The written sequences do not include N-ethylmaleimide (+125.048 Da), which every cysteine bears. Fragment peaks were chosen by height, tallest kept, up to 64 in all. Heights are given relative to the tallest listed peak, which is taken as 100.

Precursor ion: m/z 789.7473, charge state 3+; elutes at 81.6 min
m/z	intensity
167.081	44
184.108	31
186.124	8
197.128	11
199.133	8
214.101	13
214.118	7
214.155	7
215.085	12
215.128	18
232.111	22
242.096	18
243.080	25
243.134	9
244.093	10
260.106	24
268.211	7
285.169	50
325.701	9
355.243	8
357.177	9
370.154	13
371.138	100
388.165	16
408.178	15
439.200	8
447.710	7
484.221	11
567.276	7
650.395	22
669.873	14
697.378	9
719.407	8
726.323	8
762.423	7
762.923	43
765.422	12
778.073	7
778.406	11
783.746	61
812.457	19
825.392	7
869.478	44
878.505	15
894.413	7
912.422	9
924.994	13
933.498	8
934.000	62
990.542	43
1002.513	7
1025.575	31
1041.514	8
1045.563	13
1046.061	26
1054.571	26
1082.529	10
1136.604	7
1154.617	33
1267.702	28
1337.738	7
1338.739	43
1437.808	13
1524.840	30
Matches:
- QMQLENVSVALEFLDR[Label:13C(6)15N(4)]ESIK[Label:13C(6)15N(2)] (prob. 99%)
Modifications: a heavy SILAC label on R16 and a heavy SILAC label on K20
Chemical formula: C90[13C]12H169N21[15N]6O34S
Theoretical neutral mass: 2366.2271 Da
Mass error: -3.0 ppm
Share of listed intensity explained: 76%
Peak identities: 186.12 (int NV-CO), 214.12 (int NV), 232.11 (a2), 242.10 (b2-H2O), 243.08 (b2-NH3), 243.13 (int LE), 244.09 (int EN), 260.11 (b2), 268.21 (y2), 325.70 (y5++), 355.24 (y3), 357.18 (int LEN), 370.15 (b3-H2O), 371.14 (b3-NH3), 388.17 (b3), 484.22 (b4-NH3), 650.40 (y5), 669.87 (y11++), 719.41 (y12++), 726.32 (b6-H2O), 762.92 (y13++), 765.42 (y6), 783.75 (p-H2O+++), 812.46 (y14++), 825.39 (b7-H2O), 869.48 (y15++), 878.51 (y7), 912.42 (b8-H2O), 924.99 (y16-H2O++), 934.00 (y16++), 990.54 (y17++), 1025.58 (y8), 1041.51 (b18-H2O++), 1045.56 (y18-H2O++), 1046.06 (y18-NH3++), 1054.57 (y18++), 1082.53 (b10-H2O), 1136.60 (y9-H2O), 1154.62 (y9), 1267.70 (y10), 1338.74 (y11), 1437.81 (y12), 1524.84 (y13)

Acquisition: The proteins underwent trypsin digestion. The spectra come from Q Exactive HF, and fragmentation was by HCD.